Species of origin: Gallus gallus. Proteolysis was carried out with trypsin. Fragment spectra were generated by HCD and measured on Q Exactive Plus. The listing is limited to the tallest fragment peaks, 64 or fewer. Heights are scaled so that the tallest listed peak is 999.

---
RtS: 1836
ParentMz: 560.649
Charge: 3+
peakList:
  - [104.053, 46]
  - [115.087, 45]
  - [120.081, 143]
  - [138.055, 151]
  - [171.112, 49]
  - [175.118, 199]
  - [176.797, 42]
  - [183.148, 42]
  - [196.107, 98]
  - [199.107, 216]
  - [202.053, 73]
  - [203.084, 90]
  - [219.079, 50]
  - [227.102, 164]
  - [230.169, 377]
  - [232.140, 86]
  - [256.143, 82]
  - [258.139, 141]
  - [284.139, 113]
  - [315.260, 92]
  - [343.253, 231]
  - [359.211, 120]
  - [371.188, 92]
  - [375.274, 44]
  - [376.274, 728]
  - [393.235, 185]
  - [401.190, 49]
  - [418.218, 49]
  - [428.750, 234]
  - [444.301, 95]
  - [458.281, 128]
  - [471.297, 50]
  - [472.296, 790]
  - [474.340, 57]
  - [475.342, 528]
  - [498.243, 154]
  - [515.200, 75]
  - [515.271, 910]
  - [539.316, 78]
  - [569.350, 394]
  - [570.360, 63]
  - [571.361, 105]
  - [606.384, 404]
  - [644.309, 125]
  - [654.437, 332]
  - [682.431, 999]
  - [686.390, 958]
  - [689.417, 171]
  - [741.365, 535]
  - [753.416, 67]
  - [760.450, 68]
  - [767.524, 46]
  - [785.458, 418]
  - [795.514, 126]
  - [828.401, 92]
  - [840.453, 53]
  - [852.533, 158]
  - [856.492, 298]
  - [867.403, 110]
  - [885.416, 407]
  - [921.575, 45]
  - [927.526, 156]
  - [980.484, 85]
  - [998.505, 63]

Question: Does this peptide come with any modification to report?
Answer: Yes, record a TMT 6/10/11-plex tag on the N-terminus.

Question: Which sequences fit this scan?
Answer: {"[+229.1629]-LEPLLGSPEPWGR": "confident, 99%"}

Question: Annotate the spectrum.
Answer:
171.112 int. LG
175.118 y1
199.107 int. EP-CO
227.102 int. EP
230.169 whole tag
232.140 y2
256.143 int. PW-CO
258.139 y4 2+
284.139 int. PW
315.260 a1
343.253 b1
371.188 y6 2+
401.190 y3-NH3
418.218 y3
444.301 a2
472.296 b2
498.243 y4-NH3
515.271 y4
569.350 b3
644.309 y5
654.437 a4
682.431 b4
741.365 y6
767.524 a5
795.514 b5
828.401 y7
852.533 b6
867.403 y8-H2O
885.416 y8
980.484 y9-H2O
998.505 y9